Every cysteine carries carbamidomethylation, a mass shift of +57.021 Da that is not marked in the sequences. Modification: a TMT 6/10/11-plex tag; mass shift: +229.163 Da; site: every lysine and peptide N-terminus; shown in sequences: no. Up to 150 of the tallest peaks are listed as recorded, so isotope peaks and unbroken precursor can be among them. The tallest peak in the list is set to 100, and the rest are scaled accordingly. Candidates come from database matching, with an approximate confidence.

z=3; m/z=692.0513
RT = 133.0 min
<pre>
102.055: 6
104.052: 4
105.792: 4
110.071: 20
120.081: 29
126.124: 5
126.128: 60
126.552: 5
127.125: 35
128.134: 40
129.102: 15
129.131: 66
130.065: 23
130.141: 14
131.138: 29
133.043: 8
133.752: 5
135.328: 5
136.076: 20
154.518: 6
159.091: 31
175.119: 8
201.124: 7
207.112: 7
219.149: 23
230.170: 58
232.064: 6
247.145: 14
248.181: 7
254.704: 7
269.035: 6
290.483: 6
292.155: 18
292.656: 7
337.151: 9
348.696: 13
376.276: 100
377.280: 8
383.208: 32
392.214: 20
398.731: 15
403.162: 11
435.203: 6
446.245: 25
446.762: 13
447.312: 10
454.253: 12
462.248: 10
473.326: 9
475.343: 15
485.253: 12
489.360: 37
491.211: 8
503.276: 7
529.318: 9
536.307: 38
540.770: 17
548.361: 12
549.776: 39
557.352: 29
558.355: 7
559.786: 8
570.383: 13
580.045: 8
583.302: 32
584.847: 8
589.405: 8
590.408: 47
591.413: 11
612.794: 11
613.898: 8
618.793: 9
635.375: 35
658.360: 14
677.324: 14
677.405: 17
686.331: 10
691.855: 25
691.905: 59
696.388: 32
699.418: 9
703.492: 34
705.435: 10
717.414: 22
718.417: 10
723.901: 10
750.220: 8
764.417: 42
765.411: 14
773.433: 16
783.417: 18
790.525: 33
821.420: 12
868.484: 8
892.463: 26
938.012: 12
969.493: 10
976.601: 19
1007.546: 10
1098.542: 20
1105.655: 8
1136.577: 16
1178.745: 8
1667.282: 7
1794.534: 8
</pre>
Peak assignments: E immonium = 102.055; H immonium = 110.071; tag reporter = 126.124; tag reporter = 126.128; tag reporter = 127.125; tag reporter = 128.134; tag reporter = 129.131; tag reporter = 130.141; tag reporter = 131.138; W immonium = 159.091; int. LS = 201.124; whole tag = 230.170; b3++ = 292.155; b3++ isotope = 292.656; b4++ = 348.696; y1 = 376.276; y1 isotope = 377.280; b5-H2O++ = 383.208; b5++ = 392.214; int. SWE = 403.162; b2 = 446.245; b6++ = 485.253; y2 = 489.360; b7-H2O++ = 540.770; b7++ = 549.776; b3 = 583.302; y3 = 590.408; y3 isotope = 591.413; b9-H2O++ = 677.324; b9++ = 686.331; b4 = 696.388; y4 = 703.492; b5-H2O = 765.411; b5 = 783.417; y5 = 790.525; b6 = 969.493; y6 = 976.601; b7 = 1098.542; y7 = 1105.655
Ranked matches:
1. TDHLSWEWSLTIK (near certain)
PTMs: only the fixed ones
Molecular formula: C91[13C]8H150N20[15N]2O26
Calculated mass: 2073.1301 Da
Precursor error: +1.0 ppm
Cleavages seen: 11 of 12
From protein: Rho GDP-dissociation inhibitor 1 (ARHGDIA, A0ABI7YR66)
Residues: 243-255
Species: Felis catus

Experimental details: Organism(s): Felis catus. Sample conditions: material: kidney medulla. Proteolysis: trypsin. Acquisition instrument: Orbitrap Fusion Lumos.